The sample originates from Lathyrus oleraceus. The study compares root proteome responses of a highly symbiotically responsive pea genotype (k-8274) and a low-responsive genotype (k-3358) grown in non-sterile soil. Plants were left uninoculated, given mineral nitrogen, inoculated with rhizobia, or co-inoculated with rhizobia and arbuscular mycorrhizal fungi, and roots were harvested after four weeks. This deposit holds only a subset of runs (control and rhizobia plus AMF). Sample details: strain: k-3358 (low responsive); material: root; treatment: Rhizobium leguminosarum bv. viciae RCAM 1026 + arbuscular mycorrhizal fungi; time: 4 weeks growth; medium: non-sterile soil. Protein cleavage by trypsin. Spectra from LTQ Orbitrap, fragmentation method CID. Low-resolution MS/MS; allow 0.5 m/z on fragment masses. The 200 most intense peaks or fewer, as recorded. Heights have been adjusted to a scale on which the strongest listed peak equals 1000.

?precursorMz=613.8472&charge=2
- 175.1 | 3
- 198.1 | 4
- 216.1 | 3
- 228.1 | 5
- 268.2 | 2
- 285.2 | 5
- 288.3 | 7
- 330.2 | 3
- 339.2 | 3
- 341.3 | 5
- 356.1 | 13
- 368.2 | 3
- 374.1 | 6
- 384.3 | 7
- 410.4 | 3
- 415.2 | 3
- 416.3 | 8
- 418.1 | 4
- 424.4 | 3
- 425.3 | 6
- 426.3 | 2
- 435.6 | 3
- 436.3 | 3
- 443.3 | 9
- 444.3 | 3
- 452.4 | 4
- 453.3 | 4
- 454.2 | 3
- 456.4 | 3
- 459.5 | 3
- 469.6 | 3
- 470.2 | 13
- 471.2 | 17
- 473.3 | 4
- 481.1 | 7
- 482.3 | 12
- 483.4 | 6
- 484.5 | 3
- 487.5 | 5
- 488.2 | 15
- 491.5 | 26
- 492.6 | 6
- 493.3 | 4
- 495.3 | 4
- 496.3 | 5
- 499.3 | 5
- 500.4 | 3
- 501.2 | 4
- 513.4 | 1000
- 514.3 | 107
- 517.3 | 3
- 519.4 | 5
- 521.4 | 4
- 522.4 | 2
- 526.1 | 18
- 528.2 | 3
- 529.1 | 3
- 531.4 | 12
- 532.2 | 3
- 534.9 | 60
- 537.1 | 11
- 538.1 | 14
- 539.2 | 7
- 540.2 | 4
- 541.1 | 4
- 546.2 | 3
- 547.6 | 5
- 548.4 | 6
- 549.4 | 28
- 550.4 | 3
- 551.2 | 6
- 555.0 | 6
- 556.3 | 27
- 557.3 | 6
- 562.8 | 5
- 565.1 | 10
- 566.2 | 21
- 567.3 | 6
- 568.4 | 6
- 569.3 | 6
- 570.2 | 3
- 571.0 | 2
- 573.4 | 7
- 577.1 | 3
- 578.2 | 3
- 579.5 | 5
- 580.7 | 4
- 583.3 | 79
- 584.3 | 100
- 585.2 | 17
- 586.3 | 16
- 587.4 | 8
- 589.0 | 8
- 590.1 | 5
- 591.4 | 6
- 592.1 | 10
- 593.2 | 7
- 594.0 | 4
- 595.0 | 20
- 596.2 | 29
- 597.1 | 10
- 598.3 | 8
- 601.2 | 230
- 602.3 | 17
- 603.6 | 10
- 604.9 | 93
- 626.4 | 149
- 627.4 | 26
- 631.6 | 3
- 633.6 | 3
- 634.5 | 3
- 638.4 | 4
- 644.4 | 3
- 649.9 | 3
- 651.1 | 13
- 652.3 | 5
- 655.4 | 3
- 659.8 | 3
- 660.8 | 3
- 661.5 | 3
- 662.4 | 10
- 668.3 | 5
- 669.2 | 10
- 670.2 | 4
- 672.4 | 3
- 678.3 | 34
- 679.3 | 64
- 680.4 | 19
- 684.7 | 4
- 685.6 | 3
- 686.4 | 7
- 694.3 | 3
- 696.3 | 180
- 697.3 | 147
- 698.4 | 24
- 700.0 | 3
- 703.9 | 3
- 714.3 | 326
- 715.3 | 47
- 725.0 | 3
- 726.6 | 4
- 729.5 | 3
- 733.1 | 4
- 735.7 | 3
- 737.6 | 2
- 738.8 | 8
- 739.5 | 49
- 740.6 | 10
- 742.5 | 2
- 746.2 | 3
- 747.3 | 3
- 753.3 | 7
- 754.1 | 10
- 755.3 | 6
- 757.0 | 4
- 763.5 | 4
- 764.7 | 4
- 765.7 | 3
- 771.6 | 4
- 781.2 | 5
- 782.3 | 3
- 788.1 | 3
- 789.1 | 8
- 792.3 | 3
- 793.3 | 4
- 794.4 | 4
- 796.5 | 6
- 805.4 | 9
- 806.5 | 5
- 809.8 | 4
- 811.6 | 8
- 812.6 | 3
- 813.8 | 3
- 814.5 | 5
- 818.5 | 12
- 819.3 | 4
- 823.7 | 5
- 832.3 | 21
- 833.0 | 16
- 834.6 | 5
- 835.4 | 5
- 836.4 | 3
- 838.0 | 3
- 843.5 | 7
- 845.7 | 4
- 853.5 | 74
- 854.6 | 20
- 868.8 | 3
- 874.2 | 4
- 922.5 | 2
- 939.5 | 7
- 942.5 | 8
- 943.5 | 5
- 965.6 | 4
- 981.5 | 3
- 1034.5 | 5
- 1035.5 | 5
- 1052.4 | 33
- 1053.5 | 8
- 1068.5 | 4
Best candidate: SASQNLIPQLR
Estimated confidence: uncertain, 50%
Alternatives: SASQNIIPQLR (uncertain, 50%)
I/L variants: identical fragment masses.
Precursor neutral mass: 1225.680 Da
Fragment annotation under the best match:
y8^2+ 491.5
y4 513.4
y4 isotope 514.3
y9^2+ 534.9
b6-18 583.3
b6-17 584.3
b6-17 isotope 585.2
b6 601.2
b6 isotope 602.3
precursor-18^2+ 604.9
y5 626.4
y5 isotope 627.4
b7-18 696.3
b7 714.3
b7 isotope 715.3
y6 739.5
y6 isotope 740.6
y7 853.5
y7 isotope 854.6
b10 1052.4
b10 isotope 1053.5